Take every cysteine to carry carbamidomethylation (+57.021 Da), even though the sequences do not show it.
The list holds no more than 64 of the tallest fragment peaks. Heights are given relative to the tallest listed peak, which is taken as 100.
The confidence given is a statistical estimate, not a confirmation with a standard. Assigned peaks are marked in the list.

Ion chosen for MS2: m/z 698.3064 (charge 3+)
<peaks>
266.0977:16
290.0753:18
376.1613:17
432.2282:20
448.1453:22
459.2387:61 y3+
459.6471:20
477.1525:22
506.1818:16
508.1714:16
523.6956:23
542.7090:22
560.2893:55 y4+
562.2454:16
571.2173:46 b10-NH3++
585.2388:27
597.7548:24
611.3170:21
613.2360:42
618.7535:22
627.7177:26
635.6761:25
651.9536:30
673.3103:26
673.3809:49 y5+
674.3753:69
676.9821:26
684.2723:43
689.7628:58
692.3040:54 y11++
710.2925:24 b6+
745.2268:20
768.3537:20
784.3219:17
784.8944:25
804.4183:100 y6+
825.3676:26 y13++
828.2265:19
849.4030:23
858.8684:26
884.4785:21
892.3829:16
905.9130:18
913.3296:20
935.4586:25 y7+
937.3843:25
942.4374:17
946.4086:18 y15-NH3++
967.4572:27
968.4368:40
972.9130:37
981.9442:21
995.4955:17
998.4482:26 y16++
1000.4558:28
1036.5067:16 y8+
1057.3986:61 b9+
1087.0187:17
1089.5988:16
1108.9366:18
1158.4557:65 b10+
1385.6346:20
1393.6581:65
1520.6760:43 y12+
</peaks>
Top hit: PSQMEHAM(+15.99)ETMMLTFHR
Posterior probability: 99%
Modified residues: oxidation on M8 | Calculated monoisotopic mass: 2091.8999 Da | Intensity explained: 35% | Backbone bonds with an ion: 10 of 16 | Measured neutral mass: 2091.897 Da

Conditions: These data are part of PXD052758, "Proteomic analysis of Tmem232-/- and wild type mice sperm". Source species: Mus musculus. Conditions of this sample: material: sperm from caudal epididymis; time: 8 weeks old; multiplexed genotypes: Tmem232 knockout and wild type. The proteins were cleaved with trypsin. What were the spectra measured on? timsTOF Pro. Multiply charged fragments may be listed at their singly charged m/z, since the data were charge-deconvoluted.